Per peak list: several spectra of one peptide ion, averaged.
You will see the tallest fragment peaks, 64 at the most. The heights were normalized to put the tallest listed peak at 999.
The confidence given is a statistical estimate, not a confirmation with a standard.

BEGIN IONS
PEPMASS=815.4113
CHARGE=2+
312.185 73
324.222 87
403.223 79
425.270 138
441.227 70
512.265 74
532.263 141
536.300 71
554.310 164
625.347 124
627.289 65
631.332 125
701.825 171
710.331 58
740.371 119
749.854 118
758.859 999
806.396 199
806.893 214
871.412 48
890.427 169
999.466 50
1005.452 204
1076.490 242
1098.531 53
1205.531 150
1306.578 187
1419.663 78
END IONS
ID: IPLTEADMQVELDR (99%)
PTMs: none
Order taken from the database: L12-R14
Explained peaks: 403.223: y3, 532.263: y4, 631.332: y5, 890.427: y7, 1005.452: y8, 1076.490: y9, 1205.531: y10, 1306.578: y11, 1419.663: y12, 710.331: y12++, 758.859: y13++, 324.222: b3, 425.270: b4, 554.310: b5, 625.347: b6, 740.371: b7, 871.412: b8, 999.466: b9, 1098.531: b10, 701.825: y12-NH3++, 749.854: y13-H2O++, 536.300: b5-H2O, 806.396: precursor-H2O++, 806.893: precursor-NH3++, 312.185: int. PLT, 441.227: int. PLTE, 512.265: int. PLTEA, 627.289: int. PLTEAD

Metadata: Species sampled: Zea mays. Tandem mass spectra were obtained by CID.